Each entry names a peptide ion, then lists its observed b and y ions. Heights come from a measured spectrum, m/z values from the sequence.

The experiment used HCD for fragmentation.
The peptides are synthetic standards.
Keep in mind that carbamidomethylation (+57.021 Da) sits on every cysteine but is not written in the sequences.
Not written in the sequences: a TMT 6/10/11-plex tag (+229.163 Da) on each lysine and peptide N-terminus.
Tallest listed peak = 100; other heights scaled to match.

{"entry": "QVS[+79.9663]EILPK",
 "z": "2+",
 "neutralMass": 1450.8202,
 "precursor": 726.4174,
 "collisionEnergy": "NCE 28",
 "mass": [358.2288, 376.2757, 457.2972, 473.3285, 586.4125, 699.4966, 828.5392, 866.4222, 979.5063, 1094.6060],
 "intensity": [36, 20, 21, 100, 25, 12, 12, 13, 24, 5],
 "ann": ["b1", "y1", "b2", "y2", "y3", "y4", "y5", "b5", "b6", "y7"]}

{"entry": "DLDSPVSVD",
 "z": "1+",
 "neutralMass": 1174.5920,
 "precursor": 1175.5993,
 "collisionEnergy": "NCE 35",
 "mass": [345.1971, 458.2812, 516.2664, 573.3082, 660.3402, 757.3929, 856.4614, 943.4934],
 "intensity": [45, 20, 3, 100, 36, 14, 14, 11],
 "ann": ["b1", "b2", "y5", "b3", "b4", "b5", "b6", "b7"]}

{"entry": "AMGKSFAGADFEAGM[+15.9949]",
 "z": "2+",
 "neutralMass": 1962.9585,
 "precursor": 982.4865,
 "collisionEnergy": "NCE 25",
 "mass": [166.0532, 223.0747, 294.1118, 301.2073, 423.1544, 432.2478, 489.2693, 570.2228, 576.3360, 604.8467, 640.3653, 685.2498, 697.8788, 771.4130, 813.3083, 835.9343, 846.5272, 871.4528, 884.3455, 899.9636, 933.5592, 1080.6276, 1151.6647, 1208.6862, 1279.7233, 1394.7502],
 "intensity": [6, 8, 13, 7, 4, 6, 2, 9, 7, 3, 9, 2, 100, 20, 4, 85, 4, 83, 3, 56, 3, 4, 6, 1, 2, 4],
 "ann": ["y1", "y2", "y3", "b1", "y4", "b2", "b3", "y5", "b7²⁺", "b8²⁺", "b9²⁺", "y6", "b10²⁺", "b11²⁺", "y8", "b12²⁺", "b4", "b13²⁺", "y9", "b14²⁺", "b5", "b6", "b7", "b8", "b9", "b10"]}

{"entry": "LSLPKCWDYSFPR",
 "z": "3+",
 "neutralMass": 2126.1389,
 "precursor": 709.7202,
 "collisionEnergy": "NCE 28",
 "mass": [175.1190, 272.1717, 343.2543, 499.3441, 506.2722, 543.3704, 579.3595, 669.3355, 672.3991, 729.9126, 784.3624, 792.8951, 811.4443, 849.4372, 854.9603, 892.9532, 928.4945, 977.0209],
 "intensity": [5, 3, 7, 6, 2, 6, 4, 44, 6, 100, 2, 12, 3, 3, 7, 12, 13, 4],
 "ann": ["y1", "y2", "b1", "b5²⁺", "y4", "b3", "b6²⁺", "y5", "b7²⁺", "b8²⁺", "y6", "y10²⁺", "b9²⁺", "y11²⁺", "b10²⁺", "y12²⁺", "b11²⁺", "b12²⁺"]}

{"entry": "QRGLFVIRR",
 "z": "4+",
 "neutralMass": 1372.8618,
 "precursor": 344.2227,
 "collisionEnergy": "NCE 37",
 "mass": [120.0811, 166.1137, 175.1190, 222.6557, 257.6686, 272.1899, 286.1793, 331.2201, 339.5540, 342.7213, 345.7241, 358.2288, 402.2661, 416.2556, 430.7769, 444.3041, 465.7898, 522.3318, 543.3726, 571.3514, 684.4354, 690.4410, 831.5038],
 "intensity": [100, 2, 93, 2, 14, 16, 28, 5, 3, 21, 26, 25, 77, 28, 22, 7, 6, 3, 6, 2, 10, 4, 7],
 "ann": ["imm F", "y2²⁺", "y1", "y3²⁺", "b2²⁺", "y4²⁺", "b3²⁺", "y2", "y8³⁺", "b4²⁺", "y5²⁺", "b1", "y6²⁺", "b5²⁺", "y7²⁺", "y3", "b6²⁺", "b7²⁺", "y4", "b3", "b4", "y5", "b5"]}

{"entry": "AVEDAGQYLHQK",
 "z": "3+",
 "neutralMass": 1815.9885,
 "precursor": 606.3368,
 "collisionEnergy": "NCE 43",
 "mass": [301.2073, 321.2003, 376.2757, 377.7423, 400.2757, 459.2740, 504.3343, 529.3184, 587.3325, 641.3932, 644.3453, 715.3824, 754.4773, 772.4039, 900.4624, 917.5406, 1063.5258, 1176.6099],
 "intensity": [30, 33, 75, 2, 29, 1, 97, 24, 1, 47, 100, 34, 9, 38, 52, 3, 10, 3],
 "ann": ["b1", "y3²⁺", "y1", "y4²⁺", "b2", "y5²⁺", "y2", "b3", "y8²⁺", "y3", "b4", "b5", "y4", "b6", "b7", "y5", "b8", "b9"]}